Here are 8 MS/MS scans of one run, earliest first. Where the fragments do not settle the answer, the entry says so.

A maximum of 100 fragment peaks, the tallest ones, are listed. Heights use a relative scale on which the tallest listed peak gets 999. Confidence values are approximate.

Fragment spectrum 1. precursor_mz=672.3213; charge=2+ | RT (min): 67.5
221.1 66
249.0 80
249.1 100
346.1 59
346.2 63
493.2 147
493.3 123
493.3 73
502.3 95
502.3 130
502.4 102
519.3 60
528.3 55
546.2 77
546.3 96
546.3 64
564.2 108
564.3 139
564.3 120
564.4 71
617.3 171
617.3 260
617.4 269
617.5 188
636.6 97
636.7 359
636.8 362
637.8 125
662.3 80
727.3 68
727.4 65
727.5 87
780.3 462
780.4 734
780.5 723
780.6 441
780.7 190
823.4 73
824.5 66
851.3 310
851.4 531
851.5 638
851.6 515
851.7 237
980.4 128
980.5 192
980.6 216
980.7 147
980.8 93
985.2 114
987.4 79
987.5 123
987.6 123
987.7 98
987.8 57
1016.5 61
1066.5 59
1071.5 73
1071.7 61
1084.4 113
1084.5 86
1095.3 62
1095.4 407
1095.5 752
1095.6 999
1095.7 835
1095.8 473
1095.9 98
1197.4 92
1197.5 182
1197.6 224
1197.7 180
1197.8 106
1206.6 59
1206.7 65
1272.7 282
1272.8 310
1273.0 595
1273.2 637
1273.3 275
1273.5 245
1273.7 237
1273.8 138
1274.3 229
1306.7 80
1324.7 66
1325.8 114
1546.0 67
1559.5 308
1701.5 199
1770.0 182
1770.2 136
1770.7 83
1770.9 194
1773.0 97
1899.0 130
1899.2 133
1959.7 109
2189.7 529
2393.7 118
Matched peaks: 221.1 a2, 249.1 b2, 346.2 b3-H2O, 493.2 b4, 502.3 y4, 546.3 b5-H2O, 564.3 b5, 617.4 y5, 727.5 b6, 780.4 y6, 851.5 y7, 980.6 y8, 1066.5 b9-H2O, 1084.4 b9, 1095.6 y9, 1197.6 b10
Ranked matches: {"FTDEAYDEIIK": "good, 90%"}
Modifications: none
Neutral mass: 1342.628 Da

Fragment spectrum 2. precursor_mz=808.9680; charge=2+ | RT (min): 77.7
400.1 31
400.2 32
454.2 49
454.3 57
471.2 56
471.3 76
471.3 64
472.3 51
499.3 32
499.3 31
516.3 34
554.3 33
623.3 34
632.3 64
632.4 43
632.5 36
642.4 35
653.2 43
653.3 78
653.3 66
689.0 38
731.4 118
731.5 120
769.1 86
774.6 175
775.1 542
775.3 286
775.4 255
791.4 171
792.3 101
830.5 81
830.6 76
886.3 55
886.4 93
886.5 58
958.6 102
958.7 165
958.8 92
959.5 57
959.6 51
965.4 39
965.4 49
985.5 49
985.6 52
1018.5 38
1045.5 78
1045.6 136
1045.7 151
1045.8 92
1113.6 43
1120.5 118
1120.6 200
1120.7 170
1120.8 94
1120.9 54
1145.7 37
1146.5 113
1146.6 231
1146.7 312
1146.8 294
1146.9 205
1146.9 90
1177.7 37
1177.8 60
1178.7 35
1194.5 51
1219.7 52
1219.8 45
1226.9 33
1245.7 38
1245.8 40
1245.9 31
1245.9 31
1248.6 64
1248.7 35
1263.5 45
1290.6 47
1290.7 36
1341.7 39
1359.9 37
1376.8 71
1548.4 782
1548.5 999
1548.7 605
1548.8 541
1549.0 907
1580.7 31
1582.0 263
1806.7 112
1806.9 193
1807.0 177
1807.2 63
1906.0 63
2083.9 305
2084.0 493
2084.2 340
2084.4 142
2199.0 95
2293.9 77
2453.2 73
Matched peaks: 454.3 b5-NH3, 471.3 b5, 554.3 b6-H2O, 632.3 y6, 642.4 b7-NH3, 731.5 y7, 830.5 y8, 886.4 b10, 958.7 y10, 985.6 b11, 1045.7 y11, 1146.7 y12, 1245.8 y13, 1359.9 y14
Ranked matches: {"TGVNVTSGAVVTTIVAK": "good, 90%"}
Modifications: none
Neutral mass: 1615.921 Da

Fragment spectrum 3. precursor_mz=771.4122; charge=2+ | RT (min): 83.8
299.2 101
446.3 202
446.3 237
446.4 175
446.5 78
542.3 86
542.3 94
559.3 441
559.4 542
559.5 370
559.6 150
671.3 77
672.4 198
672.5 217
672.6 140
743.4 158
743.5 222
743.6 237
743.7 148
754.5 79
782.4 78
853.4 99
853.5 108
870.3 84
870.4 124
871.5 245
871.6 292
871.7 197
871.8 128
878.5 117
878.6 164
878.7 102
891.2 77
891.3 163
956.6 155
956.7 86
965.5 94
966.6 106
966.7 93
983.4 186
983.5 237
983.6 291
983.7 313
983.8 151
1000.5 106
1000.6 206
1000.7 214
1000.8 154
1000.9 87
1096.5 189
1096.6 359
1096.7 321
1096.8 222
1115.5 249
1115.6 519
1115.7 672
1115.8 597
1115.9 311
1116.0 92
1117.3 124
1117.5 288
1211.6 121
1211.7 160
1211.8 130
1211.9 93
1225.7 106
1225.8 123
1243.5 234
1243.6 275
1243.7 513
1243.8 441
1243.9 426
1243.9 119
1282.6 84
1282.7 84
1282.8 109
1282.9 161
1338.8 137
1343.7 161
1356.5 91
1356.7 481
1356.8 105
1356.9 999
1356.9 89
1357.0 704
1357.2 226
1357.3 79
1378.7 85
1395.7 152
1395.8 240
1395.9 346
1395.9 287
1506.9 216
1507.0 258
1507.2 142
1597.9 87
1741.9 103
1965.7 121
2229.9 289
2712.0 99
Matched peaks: 299.2 b3, 446.3 y4, 542.3 b5, 559.4 y5, 671.3 b6, 672.5 y6, 743.6 y7, 782.4 b7-NH3, 853.5 b8-NH3, 870.4 b8, 871.6 y8, 965.5 b9-H2O, 966.6 b9-NH3, 983.7 b9, 1000.7 y9, 1096.6 b10, 1115.7 y10, 1211.7 b11, 1225.8 y11-H2O, 1243.7 y11, 1282.9 b12, 1338.8 y12-H2O, 1356.9 y12, 1378.7 b13-NH3, 1395.9 b13
Ranked matches: {"GQIQDEQAILDAIK": "firm, 99%"}
Modifications: none
Neutral mass: 1540.810 Da

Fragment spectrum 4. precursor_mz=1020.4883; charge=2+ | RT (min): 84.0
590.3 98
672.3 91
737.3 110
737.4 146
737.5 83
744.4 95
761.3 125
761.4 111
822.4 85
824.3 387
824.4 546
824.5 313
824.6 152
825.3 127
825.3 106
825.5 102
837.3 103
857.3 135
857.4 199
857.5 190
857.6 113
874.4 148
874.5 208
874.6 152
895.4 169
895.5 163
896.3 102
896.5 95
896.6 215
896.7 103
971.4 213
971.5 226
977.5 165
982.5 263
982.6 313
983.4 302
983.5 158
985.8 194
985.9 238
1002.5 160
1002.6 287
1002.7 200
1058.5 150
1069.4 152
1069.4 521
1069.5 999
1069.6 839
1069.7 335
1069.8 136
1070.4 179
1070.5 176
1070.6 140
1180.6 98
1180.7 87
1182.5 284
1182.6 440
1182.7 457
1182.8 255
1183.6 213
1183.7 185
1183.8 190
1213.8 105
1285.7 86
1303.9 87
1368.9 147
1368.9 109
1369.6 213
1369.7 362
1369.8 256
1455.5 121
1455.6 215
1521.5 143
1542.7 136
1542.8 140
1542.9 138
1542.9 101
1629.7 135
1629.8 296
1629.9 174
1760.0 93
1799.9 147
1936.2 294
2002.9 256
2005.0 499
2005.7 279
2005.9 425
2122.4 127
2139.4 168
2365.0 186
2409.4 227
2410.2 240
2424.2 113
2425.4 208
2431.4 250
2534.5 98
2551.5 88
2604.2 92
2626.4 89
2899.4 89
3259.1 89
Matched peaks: 590.3 y5, 672.3 b7, 737.4 y6, 824.4 y7, 895.4 y8, 971.5 b9, 982.6 y9, 1058.5 b10, 1069.5 y10, 1182.7 y11, 1285.7 b13-H2O, 1303.9 b13, 1368.9 y12, 1455.6 y13, 1542.8 y14, 1629.8 y15
Ranked matches: {"APLESSSWLSSASFQDTAR": "good, 90%"}
Modifications: none
Neutral mass: 2038.962 Da

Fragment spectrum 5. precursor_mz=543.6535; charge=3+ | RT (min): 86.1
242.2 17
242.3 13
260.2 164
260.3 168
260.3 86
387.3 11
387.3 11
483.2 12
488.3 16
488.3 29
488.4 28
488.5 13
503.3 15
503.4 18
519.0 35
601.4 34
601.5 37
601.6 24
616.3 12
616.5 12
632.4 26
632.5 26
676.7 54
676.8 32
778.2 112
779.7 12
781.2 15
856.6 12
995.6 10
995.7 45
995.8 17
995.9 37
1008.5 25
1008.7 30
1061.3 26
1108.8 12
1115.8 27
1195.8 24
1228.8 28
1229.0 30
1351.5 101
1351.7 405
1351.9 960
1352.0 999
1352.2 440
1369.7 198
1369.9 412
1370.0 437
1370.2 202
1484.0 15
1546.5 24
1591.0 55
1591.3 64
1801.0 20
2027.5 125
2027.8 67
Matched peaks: 260.3 y2, 503.4 y4, 616.5 y5, 676.7 b12-H2O 2+, 995.7 b9-H2O, 1115.8 y9, 1229.0 y10, 1351.9 b12-H2O, 1370.0 b12
Ranked matches: {"EALSLLKEEIKDLK": "good, 90%"}
Modifications: none
Neutral mass: 1627.939 Da

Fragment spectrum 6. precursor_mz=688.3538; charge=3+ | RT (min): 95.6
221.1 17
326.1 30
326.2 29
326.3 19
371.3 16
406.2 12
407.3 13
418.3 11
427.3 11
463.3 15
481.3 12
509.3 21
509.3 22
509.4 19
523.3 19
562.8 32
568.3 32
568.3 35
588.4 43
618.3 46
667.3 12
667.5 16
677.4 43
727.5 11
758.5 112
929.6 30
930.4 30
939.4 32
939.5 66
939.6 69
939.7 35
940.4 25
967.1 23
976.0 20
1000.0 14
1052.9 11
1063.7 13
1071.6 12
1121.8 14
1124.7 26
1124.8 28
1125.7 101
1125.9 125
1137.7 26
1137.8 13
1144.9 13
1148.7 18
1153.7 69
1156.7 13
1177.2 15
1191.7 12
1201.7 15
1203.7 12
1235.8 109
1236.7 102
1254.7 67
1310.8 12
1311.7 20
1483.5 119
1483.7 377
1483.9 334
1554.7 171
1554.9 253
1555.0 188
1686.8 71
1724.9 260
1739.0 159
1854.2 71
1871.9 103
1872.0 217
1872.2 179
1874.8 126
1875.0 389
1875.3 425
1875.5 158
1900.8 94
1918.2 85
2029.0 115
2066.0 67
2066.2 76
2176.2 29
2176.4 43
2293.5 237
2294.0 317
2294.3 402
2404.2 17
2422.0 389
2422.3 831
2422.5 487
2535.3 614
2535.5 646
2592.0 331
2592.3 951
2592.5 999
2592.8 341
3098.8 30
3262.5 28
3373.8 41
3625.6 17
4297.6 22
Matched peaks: 326.1 b3, 562.8 y9 2+, 618.3 y10-H2O 2+, 939.6 b8, 1124.8 y9, 1875.3 y15
Ranked matches: {"MGHIELEEPVTHIWMLK": "fair, 80%"}
Neutral mass: 2062.040 Da

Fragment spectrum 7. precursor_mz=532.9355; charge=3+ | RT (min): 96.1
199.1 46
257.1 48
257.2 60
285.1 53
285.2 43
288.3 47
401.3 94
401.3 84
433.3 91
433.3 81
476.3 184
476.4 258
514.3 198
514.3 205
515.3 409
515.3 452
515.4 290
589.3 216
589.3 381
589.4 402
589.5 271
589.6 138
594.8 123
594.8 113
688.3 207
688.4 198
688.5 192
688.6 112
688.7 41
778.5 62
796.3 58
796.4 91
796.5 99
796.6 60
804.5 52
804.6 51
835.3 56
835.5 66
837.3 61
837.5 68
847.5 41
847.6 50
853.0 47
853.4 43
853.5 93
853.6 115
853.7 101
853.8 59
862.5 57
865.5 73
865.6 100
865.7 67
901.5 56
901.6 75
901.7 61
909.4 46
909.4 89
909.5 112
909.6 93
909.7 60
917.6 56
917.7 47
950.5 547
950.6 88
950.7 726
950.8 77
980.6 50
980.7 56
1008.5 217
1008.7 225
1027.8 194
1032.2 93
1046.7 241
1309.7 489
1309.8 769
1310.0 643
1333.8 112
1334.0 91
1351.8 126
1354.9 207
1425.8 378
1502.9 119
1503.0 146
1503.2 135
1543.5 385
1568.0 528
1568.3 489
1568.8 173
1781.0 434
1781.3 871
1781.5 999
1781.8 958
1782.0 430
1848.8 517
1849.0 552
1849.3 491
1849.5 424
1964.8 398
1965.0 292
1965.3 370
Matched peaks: 288.3 y2, 401.3 y7 2+, 589.4 y5, 688.3 y6, 778.5 b7-H2O, 796.5 b7, 909.5 b8, 1008.7 b9, 1046.7 y9-NH3, 1309.8 b12, 1354.9 y12
Ranked matches: {"ELYAGFDIVDDAIR": "good, 90%"}
Modifications: none
Neutral mass: 1595.785 Da

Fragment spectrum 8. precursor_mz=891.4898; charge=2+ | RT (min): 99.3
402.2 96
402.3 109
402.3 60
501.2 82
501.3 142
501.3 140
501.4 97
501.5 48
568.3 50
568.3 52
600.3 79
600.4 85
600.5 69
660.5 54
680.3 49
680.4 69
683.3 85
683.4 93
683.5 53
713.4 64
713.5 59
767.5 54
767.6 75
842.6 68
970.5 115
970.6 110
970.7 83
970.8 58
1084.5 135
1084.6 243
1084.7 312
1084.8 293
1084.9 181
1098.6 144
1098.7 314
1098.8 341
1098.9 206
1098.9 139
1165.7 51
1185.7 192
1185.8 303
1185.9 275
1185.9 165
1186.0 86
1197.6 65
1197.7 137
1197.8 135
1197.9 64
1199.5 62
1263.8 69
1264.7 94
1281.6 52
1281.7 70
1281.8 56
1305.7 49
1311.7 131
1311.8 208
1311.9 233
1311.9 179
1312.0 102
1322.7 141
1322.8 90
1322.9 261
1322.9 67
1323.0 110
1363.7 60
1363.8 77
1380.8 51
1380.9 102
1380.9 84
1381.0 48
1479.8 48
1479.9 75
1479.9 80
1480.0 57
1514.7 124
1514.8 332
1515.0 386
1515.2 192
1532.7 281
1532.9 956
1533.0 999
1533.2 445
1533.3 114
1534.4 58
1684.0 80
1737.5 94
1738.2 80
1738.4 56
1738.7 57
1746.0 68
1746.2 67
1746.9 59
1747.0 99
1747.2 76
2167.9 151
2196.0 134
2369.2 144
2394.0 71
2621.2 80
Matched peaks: 402.3 y4, 501.3 y5, 568.3 b5-NH3, 600.4 y6, 680.4 b6-H2O, 713.4 y7, 842.6 y8, 970.5 y9, 1084.7 y10, 1165.7 b10-NH3, 1197.7 y11, 1263.8 b11-H2O, 1264.7 b11-NH3, 1281.7 b11, 1311.9 y12, 1363.8 b12-NH3, 1380.9 b12, 1479.9 b13, 1533.0 b14-H2O
Ranked matches: {"EDLLNLNQELVVVAGR": "firm, 99%"}
Modifications: none
Neutral mass: 1780.965 Da

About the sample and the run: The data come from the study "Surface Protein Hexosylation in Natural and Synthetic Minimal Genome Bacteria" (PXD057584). The study covers Mycoplasmoides genitalium G37 and Mycoplasma mycoides subsp. capri str. GM12. The study tests whether the surface protein hexosylation system, which uses hexoses cleaved from exogenous oligosaccharides, is conserved in minimal-genome mycoplasmas, including the synthetic minimal bacterium JCVI-Syn3A. Membrane-enriched proteins were digested and analysed by LC-MS/MS to find hexosylated peptides and sites. Enzymatic digestion was performed using trypsin. Recorded on LTQ Orbitrap Velos Pro. Fragment m/z values are accurate only to about 0.5.